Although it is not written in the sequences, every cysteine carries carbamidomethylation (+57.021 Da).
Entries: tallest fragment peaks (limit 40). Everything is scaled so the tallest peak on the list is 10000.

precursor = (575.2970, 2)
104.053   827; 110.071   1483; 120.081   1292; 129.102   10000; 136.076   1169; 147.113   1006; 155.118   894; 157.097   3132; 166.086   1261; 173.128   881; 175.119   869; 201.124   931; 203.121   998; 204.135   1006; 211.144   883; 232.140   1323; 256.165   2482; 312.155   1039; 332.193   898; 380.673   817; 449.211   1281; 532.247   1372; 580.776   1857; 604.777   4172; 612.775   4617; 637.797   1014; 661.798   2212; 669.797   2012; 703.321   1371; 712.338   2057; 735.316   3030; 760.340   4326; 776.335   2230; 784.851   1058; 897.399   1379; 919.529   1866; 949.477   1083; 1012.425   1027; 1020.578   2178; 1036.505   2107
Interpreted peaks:
- 147.113: y1 +K
- 204.135: y2 +G
- 332.193: y3 +Q
- 949.477: y8
- 1036.505: y9 +S
- 201.124: b2 +IS
- 129.102: y1-H2O
- 312.155: b3-H2O
- 173.128: a2
- 120.081: imm. F
Likeliest peptide: ISENNFIQGK [probable]
Modified residues: none
Chemical formula: C50H80N14O17
Theoretical neutral mass: 1148.5826 Da
Explained intensity: 27%
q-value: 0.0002
Neutral mass: 1148.579 Da
Looks chimeric with: GVVM(ox)NPVDHPMGGGEGR (3+), giving b2 157.097, y1 175.119, y2 232.140, b3 256.165, y6 532.247, y8 760.340, y9 897.399, y10 1012.425

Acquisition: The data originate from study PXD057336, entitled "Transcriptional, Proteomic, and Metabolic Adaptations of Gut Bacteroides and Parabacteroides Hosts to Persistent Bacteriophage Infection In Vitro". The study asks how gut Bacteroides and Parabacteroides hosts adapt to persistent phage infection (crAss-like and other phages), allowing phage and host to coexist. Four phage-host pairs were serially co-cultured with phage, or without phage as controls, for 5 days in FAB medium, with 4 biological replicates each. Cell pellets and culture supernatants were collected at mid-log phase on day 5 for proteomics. Proteolysis was carried out with trypsin. The instrument was Orbitrap Exploris 480, and the fragmentation method was HCD.